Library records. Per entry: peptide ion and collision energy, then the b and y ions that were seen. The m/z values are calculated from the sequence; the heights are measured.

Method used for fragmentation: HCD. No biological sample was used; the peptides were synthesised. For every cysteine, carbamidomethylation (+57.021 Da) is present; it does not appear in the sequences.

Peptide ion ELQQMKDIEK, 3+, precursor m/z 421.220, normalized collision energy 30
[147.113,1.000] (y1)
[243.134,0.048] (b2)
[276.155,0.286] (y2)
[316.684,0.238] (y5++)
[382.205,0.333] (y6++)
[389.239,0.452] (y3)
[446.234,0.119] (y7++)
[504.266,0.690] (y4)
[510.263,0.119] (y8++)
[566.805,0.119] (y9++)
[632.361,0.357] (y5)
[763.402,0.238] (y6)
[891.460,0.048] (y7)

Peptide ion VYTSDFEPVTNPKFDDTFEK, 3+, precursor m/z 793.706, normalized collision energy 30
[147.113,0.120] (y1)
[263.139,0.420] (b2)
[276.155,0.060] (y2)
[364.187,0.090] (b3)
[423.224,0.040] (y3)
[524.271,0.120] (y4)
[566.246,0.030] (b5)
[620.796,1.000] (y10++)
[639.298,0.080] (y5)
[671.320,0.480] (y11++)
[754.325,0.110] (y6)
[769.380,0.530] (y13++)
[833.902,0.040] (y14++)
[842.357,0.050] (b7)
[901.394,0.200] (y7)
[1008.465,0.060] (y17++)
[1058.989,0.060] (y18++)
[1126.542,0.040] (y9)
[1140.521,0.030] (y19++)
[1240.584,0.710] (y10)
[1341.632,0.240] (y11)
[1440.701,0.050] (y12)
[1537.753,0.360] (y13)

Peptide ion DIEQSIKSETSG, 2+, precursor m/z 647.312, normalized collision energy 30
[163.071,0.850] (y2)
[229.118,1.000] (b2)
[264.119,0.230] (y3)
[358.161,0.350] (b3)
[468.735,0.050] (y9++)
[480.194,0.040] (y5)
[486.219,0.130] (b4)
[533.257,0.110] (y10++)
[566.280,0.030] (b10++)
[573.251,0.210] (b5)
[608.289,0.660] (y6)
[686.336,0.070] (b6)
[721.373,0.360] (y7)
[808.405,0.730] (y8)
[901.463,0.100] (b8)
[936.463,0.280] (y9)
[1030.505,0.230] (b9)
[1065.506,0.350] (y10)
[1131.553,0.110] (b10)

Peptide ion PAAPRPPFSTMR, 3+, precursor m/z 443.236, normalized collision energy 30
[169.097,0.160] (b2)
[175.119,0.090] (y1)
[240.134,0.050] (b3)
[418.210,0.050] (y7++)
[494.239,0.030] (y4)
[496.261,0.020] (y8++)
[544.787,0.290] (y9++)
[580.306,0.550] (y10++)
[615.824,1.000] (y11++)
[738.360,0.030] (y6)
[835.413,0.140] (y7)